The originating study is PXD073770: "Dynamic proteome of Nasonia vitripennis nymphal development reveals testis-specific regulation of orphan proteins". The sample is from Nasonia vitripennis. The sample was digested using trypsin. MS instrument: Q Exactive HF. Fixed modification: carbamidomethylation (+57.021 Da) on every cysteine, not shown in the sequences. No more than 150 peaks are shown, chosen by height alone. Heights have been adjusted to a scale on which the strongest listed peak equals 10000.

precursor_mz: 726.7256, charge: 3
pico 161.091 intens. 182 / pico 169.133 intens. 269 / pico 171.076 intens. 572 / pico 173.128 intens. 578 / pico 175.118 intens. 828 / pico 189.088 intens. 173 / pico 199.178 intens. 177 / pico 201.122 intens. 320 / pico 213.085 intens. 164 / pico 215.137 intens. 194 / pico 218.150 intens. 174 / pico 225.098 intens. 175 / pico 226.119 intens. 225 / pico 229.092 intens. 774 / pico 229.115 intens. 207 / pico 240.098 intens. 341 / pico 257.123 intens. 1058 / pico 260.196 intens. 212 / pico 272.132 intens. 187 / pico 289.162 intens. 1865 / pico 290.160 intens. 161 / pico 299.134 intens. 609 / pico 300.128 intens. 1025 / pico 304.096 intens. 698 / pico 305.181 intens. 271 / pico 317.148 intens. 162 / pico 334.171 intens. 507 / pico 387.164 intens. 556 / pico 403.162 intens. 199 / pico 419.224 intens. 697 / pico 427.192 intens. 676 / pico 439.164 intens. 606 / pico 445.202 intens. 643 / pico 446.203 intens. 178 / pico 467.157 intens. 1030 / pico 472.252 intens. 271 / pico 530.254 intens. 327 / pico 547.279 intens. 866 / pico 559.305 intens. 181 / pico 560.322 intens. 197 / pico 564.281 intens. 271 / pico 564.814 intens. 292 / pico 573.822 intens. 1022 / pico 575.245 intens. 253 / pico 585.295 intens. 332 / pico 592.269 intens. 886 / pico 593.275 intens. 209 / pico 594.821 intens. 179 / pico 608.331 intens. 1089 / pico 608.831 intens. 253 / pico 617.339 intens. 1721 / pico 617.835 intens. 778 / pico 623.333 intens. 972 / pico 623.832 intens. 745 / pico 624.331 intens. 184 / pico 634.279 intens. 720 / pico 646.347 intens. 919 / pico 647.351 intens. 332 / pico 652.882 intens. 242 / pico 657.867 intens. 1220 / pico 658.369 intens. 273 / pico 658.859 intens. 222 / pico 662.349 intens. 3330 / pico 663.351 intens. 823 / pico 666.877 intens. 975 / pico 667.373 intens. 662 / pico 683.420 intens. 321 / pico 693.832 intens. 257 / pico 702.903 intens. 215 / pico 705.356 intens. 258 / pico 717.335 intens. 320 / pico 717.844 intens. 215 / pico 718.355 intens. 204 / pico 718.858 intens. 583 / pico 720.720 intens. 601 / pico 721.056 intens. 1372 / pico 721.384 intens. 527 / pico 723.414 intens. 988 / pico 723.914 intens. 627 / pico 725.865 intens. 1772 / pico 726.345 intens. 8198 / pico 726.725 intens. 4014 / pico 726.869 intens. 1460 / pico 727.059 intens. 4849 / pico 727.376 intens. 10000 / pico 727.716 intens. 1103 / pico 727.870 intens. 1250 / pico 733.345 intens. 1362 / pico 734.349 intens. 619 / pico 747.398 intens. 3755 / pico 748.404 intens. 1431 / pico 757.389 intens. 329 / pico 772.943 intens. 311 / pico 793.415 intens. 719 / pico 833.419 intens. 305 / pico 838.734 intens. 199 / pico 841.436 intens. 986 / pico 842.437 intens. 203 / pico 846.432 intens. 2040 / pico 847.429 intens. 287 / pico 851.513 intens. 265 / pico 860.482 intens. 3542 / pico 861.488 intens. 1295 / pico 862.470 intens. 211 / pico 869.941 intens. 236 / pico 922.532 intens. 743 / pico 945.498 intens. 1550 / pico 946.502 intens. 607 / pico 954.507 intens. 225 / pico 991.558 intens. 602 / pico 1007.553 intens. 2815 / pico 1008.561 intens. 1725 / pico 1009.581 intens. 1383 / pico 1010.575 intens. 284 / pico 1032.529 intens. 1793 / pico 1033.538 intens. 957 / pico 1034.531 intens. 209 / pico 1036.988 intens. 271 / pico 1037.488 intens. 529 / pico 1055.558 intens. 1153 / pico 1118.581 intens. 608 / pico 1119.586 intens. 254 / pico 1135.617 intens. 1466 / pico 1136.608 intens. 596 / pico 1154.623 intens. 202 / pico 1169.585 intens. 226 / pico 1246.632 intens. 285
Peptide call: VRLVASGPAASHSVIVTEDNR
Posterior probability: 99%
Mods: none
Monoisotopic mass: 2177.1553 Da
Precursor error: -0.1 ppm
Intensity explained: 33%
Backbone bonds with an ion: 10 of 20
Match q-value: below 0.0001
Protein: Protein RCC2 homolog (100119107, A0A7M7QRQ6)
Protein positions: 118-138
Organism: Nasonia vitripennis
Neutral mass: 2177.155 Da
Fragment annotation: 175.118: y(1), 289.162: y(2), 634.279: y(5), 733.345: y(6), 846.432: y(7), 945.498: y(8), 1032.529: y(9), 1169.585: y(10), 585.295: y(10)^2+, 683.420: b(7), 851.513: b(9), 1009.581: b(11), 573.822: b(12)^2+, 617.339: b(13)^2+, 666.877: b(14)^2+, 723.414: b(15)^2+, 772.943: b(16)^2+, 272.132: y(2)-17, 387.164: y(3)-17, 991.558: b(11)-18, 564.814: b(12)-18^2+, 608.331: b(13)-18^2+, 657.867: b(14)-18^2+, 720.720: parent-18^3+, 721.056: parent-17^3+, 726.725: parent^3+, 226.119: int GPA, 608.831: b(13)-18^2+ isotope, 617.835: b(13)^2+ isotope, 658.369: b(14)-18^2+ isotope, 667.373: b(14)^2+ isotope, 723.914: b(15)^2+ isotope, 727.059: parent^3+ isotope, 734.349: y(6) isotope, 847.429: y(7) isotope, 946.502: y(8) isotope, 1033.538: y(9) isotope